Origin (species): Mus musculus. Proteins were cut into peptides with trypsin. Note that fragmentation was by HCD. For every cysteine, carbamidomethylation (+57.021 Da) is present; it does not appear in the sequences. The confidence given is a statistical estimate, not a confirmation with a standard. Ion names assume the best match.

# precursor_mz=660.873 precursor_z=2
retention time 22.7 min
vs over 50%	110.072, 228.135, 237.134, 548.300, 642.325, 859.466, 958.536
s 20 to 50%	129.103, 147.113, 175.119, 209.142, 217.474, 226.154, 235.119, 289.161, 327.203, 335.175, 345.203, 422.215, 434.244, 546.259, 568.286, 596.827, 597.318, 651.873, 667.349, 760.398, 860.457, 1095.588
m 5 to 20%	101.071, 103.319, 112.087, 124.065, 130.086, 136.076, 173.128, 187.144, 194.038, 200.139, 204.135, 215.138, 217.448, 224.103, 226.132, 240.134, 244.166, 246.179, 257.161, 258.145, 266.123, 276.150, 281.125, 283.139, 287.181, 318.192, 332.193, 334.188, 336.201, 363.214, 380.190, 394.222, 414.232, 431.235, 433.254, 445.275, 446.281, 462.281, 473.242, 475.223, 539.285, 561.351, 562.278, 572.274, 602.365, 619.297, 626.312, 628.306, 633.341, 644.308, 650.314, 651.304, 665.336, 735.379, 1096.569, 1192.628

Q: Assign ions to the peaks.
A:
y(1): 175.119
y(2): 289.161
y(4): 475.223
y(5): 546.259
y(7): 760.398
y(8): 859.466
y(9): 958.536
y(10): 1095.588
y(10)++: 548.300
y(11): 1192.628
y(11)++: 596.827
b(2): 226.154
b(3): 363.214
b(4): 462.281
b(5): 561.351
y(6)-NH3: 642.325
y(10)-H2O++: 539.285
b(3)-H2O: 345.203
prec-H2O++: 651.873
internal TI-CO: 187.144
internal TI: 215.138
internal PH: 235.119
internal HV: 237.134
internal PHV: 334.188
internal HVV: 336.201
internal PHVV: 433.254
H immonium: 110.072
R-NH3 immonium: 112.087

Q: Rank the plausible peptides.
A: KPHVVTIAGENR (confident, 99%)

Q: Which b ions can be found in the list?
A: b2, b3, b4 and b5.

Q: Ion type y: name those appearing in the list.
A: y1, y2, y4, y5, y7, y8, y9, y10 and y11.

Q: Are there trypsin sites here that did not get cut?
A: No site was missed.